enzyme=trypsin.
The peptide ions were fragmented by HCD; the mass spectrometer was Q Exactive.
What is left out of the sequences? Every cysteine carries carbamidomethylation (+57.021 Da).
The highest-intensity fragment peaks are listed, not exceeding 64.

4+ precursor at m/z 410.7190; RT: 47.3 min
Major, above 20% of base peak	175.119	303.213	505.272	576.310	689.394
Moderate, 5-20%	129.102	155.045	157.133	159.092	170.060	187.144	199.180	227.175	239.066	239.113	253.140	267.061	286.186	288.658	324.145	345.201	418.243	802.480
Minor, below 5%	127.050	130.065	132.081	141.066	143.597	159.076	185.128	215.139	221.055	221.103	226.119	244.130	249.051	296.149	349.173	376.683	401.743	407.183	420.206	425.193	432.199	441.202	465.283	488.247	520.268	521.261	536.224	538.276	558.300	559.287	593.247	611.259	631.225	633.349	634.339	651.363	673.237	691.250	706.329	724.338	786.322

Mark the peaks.
141.066 (internal AS-H2O); 143.597 (y2-NH3²⁺); 155.045 (b2-NH3); 157.133 (internal LA-CO); 159.076 (internal AS); 159.092 (imm(W)); 175.119 (y1); 185.128 (internal LA); 187.144 (internal TI-CO); 199.180 (internal II-CO); 215.139 (internal TI); 221.103 (internal HT-H2O); 227.175 (internal II); 239.113 (internal HT); 244.130 (internal DK); 253.140 (y4²⁺); 286.186 (y2-NH3); 288.658 (y5²⁺); 296.149 (internal WH-CO); 303.213 (y2); 324.145 (internal WH); 345.201 (y6²⁺); 401.743 (y7²⁺); 407.183 (internal WHT-H2O); 418.243 (y3); 425.193 (internal WHT); 465.283 (internal HTII); 488.247 (y4-NH3); 505.272 (y4); 538.276 (internal WHTI); 558.300 (y5-H2O); 559.287 (y5-NH3); 576.310 (y5); 689.394 (y6); 802.480 (y7)

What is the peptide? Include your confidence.
NGEWHTIILASDKR
Probability correct: 0.99

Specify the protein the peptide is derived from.
Major urinary protein 11 (Mup11, P04938), residues 35 to 48 (other genes whose proteins hold it: 15).

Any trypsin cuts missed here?
The enzyme failed to cut after K13, giving a count of 1.

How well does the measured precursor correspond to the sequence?
Theoretical m/z = 410.7192, thus error = -0.6 ppm.

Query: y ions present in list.
y1, y2, y3, y4, y5, y6 and y7.